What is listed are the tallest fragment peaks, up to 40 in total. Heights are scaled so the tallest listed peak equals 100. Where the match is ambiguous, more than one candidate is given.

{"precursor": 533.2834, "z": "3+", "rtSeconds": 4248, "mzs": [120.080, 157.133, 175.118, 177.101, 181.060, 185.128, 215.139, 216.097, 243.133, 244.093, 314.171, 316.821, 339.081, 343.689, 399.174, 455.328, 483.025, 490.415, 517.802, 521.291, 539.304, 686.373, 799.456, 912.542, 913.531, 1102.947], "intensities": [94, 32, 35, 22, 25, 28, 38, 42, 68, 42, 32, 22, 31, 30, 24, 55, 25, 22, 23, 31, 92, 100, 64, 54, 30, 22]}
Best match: NEEALELLFGH(+57.02)LR 0.70; or other 0.30
Peak identities: 175.118 (y_1), 539.304 (y_4), 686.373 (y_5), 343.689 (y_5^2), 799.456 (y_6), 912.542 (y_7), 521.291 (y_8^2), 244.093 (b_2), 216.097 (a_2), 157.133 (internal-AL-CO), 185.128 (internal-AL), 215.139 (internal-LE-CO), 243.133 (internal-LE), 314.171 (internal-EAL), 399.174 (internal-FGH(+57.02)), 120.080 (F immonium)

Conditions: Sample species: Escherichia coli. The proteins had been digested by trypsin. The instrument was Q Exactive, and the fragmentation method was HCD.